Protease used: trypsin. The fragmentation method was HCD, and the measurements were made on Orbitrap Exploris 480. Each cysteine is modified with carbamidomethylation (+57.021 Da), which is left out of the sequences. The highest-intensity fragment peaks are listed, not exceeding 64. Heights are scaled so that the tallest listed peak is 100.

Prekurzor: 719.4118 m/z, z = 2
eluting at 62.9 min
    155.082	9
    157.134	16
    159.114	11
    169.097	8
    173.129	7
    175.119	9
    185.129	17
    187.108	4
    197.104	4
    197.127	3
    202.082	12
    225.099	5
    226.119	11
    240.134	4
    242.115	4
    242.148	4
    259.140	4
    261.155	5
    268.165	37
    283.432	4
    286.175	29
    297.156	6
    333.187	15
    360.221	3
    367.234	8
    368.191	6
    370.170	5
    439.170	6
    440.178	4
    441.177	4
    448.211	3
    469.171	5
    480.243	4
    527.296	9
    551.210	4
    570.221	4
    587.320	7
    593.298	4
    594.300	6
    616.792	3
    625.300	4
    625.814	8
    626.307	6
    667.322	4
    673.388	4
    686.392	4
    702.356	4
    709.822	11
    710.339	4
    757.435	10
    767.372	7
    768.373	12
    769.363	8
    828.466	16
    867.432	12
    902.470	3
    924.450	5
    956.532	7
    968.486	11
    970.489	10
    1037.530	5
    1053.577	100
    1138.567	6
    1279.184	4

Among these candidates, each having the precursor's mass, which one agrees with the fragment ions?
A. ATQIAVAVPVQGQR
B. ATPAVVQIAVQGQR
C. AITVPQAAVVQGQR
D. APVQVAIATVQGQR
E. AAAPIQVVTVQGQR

C, that is, AITVPQAAVVQGQR. Matched fragment ions of the b and y series: 2 for A, 2 for B, 10 for C, 4 for D and 2 for E.

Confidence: confident
Ion assignments: 157.134 (a2); 175.119 (y1); 185.129 (b2); 197.127 (internal VP); 226.119 (internal PQ); 242.148 (internal AAV); 268.165 (b3-H2O); 286.175 (b3); 297.156 (internal PQA); 367.234 (b4-H2O); 368.191 (internal PQAA); 527.296 (y10²⁺); 587.320 (y5); 686.392 (y6); 757.435 (y7); 828.466 (y8); 956.532 (y9); 1053.577 (y10)